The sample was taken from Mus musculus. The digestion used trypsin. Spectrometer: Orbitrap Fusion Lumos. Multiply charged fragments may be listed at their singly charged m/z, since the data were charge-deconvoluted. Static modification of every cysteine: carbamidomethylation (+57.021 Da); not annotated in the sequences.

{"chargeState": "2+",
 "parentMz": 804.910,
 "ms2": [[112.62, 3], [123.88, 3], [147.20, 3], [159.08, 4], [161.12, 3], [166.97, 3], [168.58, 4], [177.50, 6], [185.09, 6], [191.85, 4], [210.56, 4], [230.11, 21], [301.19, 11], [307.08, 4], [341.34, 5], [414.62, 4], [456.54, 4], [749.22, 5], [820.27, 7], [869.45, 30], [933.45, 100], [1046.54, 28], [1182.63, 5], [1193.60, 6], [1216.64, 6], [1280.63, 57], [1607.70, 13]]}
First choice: SAAVSFIPFM(ox)TFFK
Certainty: 90%
Mods: oxidation on M10 | Chemical formula: C79H113N15O19S | Matched intensity: 72% | Source protein: Interferon gamma inducible protein 47 (Ifi47, Q99M59) | Protein positions: 294-307 | Observed mass: 1607.805 Da | Residues whose order the peaks leave open: S1-A2, P8-K14
Peaks accounted for: 933.45 is y7, 1280.63 is y10, 869.45 is y7-CH4SO, 1046.54 is y8, 230.11 is b3, 1193.60 is y9, 1216.64 is y10-CH4SO, 159.08 is b2